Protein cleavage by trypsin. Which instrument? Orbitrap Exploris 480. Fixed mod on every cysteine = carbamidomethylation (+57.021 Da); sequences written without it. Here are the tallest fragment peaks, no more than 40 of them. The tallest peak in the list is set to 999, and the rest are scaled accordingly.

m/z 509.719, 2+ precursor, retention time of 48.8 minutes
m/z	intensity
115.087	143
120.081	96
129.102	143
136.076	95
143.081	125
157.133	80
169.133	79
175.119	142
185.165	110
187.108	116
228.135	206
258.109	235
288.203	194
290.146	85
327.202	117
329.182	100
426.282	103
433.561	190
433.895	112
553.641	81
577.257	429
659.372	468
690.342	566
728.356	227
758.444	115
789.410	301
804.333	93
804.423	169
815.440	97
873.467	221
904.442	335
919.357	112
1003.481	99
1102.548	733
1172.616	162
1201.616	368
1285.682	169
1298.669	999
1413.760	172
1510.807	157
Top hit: VDGM[Oxidation]DYFR
Certainty: strong, 90%
Monoisotopic mass: 1017.4226 Da | Bonds covered: 3 of 7 | Measured neutral mass: 1017.423 Da
Annotation: {"120.08": "immonium F", "136.08": "immonium Y", "175.12": "y1", "187.11": "a2", "804.33": "y6", "919.36": "y7"}
Looks chimeric with: AADVGADLVGK [z=2] - b2 143.08, b3 258.11, y7 659.37, y8 758.44, y9 873.47